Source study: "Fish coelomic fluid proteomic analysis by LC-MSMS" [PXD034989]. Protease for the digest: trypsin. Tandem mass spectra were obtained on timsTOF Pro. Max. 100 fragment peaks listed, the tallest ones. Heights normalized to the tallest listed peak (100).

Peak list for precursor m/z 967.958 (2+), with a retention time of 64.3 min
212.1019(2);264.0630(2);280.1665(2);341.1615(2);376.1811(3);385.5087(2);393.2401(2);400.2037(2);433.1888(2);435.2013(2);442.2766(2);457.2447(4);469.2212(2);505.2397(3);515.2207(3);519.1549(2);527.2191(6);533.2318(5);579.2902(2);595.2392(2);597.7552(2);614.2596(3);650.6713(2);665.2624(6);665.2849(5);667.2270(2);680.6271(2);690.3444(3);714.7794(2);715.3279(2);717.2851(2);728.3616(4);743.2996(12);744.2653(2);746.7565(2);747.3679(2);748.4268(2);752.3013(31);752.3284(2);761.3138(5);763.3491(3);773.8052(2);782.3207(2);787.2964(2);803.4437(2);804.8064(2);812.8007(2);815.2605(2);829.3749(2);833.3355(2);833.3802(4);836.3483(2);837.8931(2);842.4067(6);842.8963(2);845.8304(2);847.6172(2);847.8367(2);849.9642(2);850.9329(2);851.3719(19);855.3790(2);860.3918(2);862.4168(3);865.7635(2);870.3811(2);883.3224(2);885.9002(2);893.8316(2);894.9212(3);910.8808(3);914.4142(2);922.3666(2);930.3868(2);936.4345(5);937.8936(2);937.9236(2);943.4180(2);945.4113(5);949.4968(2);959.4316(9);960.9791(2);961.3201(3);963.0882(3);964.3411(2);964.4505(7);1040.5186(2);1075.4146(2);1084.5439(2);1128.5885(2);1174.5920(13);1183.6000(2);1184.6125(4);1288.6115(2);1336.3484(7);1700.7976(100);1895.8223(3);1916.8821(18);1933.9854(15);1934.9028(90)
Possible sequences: {"FSPNSNNPIIVSC(cam)GWDK": "99%"}
Cleavages seen: 9 of 16
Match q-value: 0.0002
Precursor neutral mass: 1933.901 Da
Order taken from the database: F1-S2, P3-S5, P8-I9, G14-K17
What each peak is:
mz,ion
505.2397,y(4)+
665.2624,y(5)+
752.3013,y(6)+
851.3719,y(7)+
964.4505,y(8)+
1174.5920,y(10)+
1288.6115,y(11)+
1700.7976,y(15)+
533.2318,b(5)+
761.3138,b(7)+
1084.5439,b(10)+
1183.6000,b(11)+
579.2902,y(10)-NH3++
842.4067,y(15)-NH3++
885.9002,y(16)-NH3++
515.2207,b(5)-H2O+
743.2996,b(7)-H2O+
959.4316,p-NH3++
1934.9028,p+
212.1019,int. PN
527.2191,int. PNSNN